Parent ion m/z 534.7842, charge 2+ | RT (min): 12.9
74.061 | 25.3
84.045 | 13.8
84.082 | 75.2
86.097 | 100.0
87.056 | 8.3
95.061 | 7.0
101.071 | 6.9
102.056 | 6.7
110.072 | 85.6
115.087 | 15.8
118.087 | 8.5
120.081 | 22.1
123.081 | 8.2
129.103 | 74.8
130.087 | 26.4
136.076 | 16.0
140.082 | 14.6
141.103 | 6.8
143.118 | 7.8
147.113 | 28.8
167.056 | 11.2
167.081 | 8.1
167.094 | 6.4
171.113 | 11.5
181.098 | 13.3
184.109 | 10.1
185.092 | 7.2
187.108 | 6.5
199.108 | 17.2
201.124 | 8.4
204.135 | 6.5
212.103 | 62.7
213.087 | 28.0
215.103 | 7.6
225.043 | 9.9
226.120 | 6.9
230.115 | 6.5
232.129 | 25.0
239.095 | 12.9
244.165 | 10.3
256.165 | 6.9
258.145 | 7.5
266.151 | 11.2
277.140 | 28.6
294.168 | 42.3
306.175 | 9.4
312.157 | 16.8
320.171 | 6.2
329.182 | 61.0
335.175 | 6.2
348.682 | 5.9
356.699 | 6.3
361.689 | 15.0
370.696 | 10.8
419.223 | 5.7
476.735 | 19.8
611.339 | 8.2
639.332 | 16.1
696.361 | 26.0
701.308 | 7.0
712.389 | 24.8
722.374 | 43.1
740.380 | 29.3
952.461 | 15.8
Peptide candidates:
- HRPTFTPNV	98%
Modified residues: none
Formula: C48H73N15O13
Calculated monoisotopic mass: 1067.5512 Da
Matched intensity: 39%
Cleavages seen: 5 of 8
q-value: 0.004
Species: Nitrospira moscoviensis
Neutral mass: 1067.554 Da
Assigned peaks: y(1) (118.087); y(2) (232.129); y(3) (329.182); b(2) (294.168); b(5) (639.332); b(5)(2+) (320.171); b(6) (740.380); b(6)(2+) (370.696); b(7)(2+) (419.223); y(2)-NH3 (215.103); y(3)-NH3 (312.157); b(2)-NH3 (277.140); b(6)-H2O (722.374); b(6)-H2O(2+) (361.689); a(5) (611.339); a(6) (712.389); Imm-T (74.061); Imm-N (87.056); Imm-H (110.072); Imm-F (120.081)

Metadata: The sample is from Nitrospira moscoviensis. Conditions of this sample: strain: M-1; genome: NZ_CP011801.1; material: cells; medium: NOB mineral salts medium with nitrite; setting: membrane bioreactor, steady state; extract: membrane protein fraction (DDM solubilised). The proteins had been digested by trypsin. Measurements were performed with Q Exactive as the instrument.